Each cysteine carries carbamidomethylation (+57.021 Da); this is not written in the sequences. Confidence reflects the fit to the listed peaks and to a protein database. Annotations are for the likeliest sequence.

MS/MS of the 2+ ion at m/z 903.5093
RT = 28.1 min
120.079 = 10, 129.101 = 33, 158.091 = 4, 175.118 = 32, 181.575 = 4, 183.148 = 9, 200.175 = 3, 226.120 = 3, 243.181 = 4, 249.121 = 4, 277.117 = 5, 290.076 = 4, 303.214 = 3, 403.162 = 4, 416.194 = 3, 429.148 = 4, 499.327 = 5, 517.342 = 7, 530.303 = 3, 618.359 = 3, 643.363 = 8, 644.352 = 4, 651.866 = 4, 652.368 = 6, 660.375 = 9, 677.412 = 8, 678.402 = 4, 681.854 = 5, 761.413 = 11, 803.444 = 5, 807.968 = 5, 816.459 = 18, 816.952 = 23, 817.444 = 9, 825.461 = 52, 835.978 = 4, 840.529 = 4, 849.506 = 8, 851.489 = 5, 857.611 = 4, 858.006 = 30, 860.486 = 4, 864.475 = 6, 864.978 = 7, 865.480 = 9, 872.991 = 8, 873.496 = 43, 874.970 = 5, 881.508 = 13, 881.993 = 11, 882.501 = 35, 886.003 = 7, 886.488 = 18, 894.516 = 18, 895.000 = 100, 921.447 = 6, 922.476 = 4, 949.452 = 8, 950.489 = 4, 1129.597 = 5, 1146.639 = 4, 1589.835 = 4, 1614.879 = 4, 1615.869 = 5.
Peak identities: 120.08: immonium F; 158.09: y1-NH3+; 175.12: y1+; 200.18: a2+; 303.21: y2+; 403.16: internal CEL; 499.33: y4-H2O+; 517.34: y4+; 643.36: b5-NH3+; 651.87: y10++; 652.37: y10++ isotope; 660.38: b5+; 816.46: b13++; 840.53: y7-NH3+; 894.52: prec-H2O++; 895.00: prec-NH3++; 949.45: b7+; 1129.60: y9-NH3+; 1146.64: y9+; 1614.88: b13-NH3+; 1615.87: b13-NH3+ isotope
Peptide call: KVFERCELARTLKR
Conf.: 0.90
Alternatives: none
Mods: only the fixed ones
Chemical formula: C78H136N26O21S
Calculated monoisotopic mass: 1805.0094 Da
Share of listed intensity explained: 37%
Cleavages seen: 6 of 13
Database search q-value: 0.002
Neutral mass: 1805.004 Da

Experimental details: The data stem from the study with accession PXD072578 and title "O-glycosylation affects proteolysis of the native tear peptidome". Sample species: Homo sapiens. Experimental condition: material: tear fluid; extract: endogenous peptides (10 kDa filtrate). The workflow contained no protease digestion step. Instrument: Orbitrap Eclipse, HCD.